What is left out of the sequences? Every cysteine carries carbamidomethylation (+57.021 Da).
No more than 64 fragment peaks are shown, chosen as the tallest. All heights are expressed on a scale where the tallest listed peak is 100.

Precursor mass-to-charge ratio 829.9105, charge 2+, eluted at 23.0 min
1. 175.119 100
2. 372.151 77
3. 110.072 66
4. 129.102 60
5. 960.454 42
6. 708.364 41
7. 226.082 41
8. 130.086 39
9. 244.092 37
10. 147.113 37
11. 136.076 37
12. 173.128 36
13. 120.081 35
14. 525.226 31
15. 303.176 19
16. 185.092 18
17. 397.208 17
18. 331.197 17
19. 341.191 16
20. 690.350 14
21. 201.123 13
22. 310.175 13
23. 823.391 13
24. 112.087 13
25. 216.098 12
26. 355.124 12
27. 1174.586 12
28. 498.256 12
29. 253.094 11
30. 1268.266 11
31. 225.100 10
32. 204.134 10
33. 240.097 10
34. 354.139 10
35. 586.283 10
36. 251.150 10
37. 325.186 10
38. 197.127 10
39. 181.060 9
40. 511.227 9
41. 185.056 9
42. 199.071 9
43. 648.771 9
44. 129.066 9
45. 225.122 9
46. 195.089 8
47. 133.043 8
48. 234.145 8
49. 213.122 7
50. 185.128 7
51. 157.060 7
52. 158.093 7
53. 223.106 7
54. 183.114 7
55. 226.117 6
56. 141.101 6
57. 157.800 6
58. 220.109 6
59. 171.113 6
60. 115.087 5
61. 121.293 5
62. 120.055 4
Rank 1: NEQLTLHDERFEK 99%
Modified residues: none; Elemental formula: C71H111N21O25; Calculated mass: 1657.8060 Da; Measured neutral mass: 1657.806 Da; Order not shown by the fragments: N1-E2, E9-E12
Explained peaks: 110.072 (immonium H), 112.087 (immonium R-NH3), 120.081 (immonium F), 129.102 (y1-H2O), 130.086 (y1-NH3), 147.113 (y1), 216.098 (a2), 225.100 (internal HD-CO), 226.082 (b2-H2O), 244.092 (b2), 251.150 (internal LH), 253.094 (internal HD), 354.139 (b3-H2O), 355.124 (b3-NH3), 372.151 (b3), 586.283 (b5), 690.350 (y5-H2O), 708.364 (y5), 823.391 (y6), 960.454 (y7), 1174.586 (y9)

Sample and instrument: Organism(s): Homo sapiens. Sample conditions: strain: HEK293T; material: cells; treatment: RAD52-FLAG bait; extract: anti-FLAG immunoprecipitation. Protein digestion was performed with trypsin. Peptides were fragmented with HCD and the spectra were recorded on Q Exactive.